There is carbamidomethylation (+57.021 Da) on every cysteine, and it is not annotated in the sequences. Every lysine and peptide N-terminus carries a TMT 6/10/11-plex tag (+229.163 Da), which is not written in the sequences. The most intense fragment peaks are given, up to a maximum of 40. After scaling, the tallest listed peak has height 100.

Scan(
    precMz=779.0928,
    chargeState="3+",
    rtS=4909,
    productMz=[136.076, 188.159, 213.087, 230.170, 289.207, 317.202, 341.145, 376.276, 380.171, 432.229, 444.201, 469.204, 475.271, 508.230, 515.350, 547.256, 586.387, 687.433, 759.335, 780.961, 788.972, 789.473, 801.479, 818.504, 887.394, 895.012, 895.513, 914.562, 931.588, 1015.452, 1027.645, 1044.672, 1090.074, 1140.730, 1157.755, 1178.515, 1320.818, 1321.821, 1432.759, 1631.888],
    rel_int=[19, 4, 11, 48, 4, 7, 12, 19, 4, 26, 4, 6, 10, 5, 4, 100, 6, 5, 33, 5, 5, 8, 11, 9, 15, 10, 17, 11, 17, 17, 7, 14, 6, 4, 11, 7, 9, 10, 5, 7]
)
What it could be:
1. SDDPDQQYLILNTARK (firm, 99%)
PTMs: only the fixed ones; Molecular formula: C96[13C]8H169N25[15N]2O33; Theoretical neutral mass: 2334.2585 Da; Matched intensity: 91%; Precursor neutral mass: 2334.257 Da
Fragment assignments:
136.076: immonium Y
213.087: int. DP
230.170: whole tag
289.207: a1
317.202: b1
341.145: int. PDQ
376.276: y1
432.229: b2
469.204: int. PDQQ
515.350: y2-17
547.256: b3
586.387: y3-17
687.433: y4-17
759.335: b5
788.972: y11^2
789.473: y11^2 isotope
801.479: y5-17
818.504: y5
887.394: b6
895.012: y13^2
895.513: y13^2 isotope
914.562: y6-17
931.588: y6
1015.452: b7
1027.645: y7-17
1044.672: y7
1140.730: y8-17
1157.755: y8
1178.515: b8
1320.818: y9
1321.821: y9 isotope

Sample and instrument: Taxon: Mus musculus. Conditions of this sample: strain: C57BL/6J background; material: hippocampus; time: postnatal day 20; extract: total proteome (phospho-enrichment flow-through), high-pH reversed-phase fraction; tmt mix: 5 control and 5 Ndr1/2 double knockout hippocampi; fraction: high-pH fraction 4. The protease here was trypsin. Setup: Orbitrap Eclipse, HCD.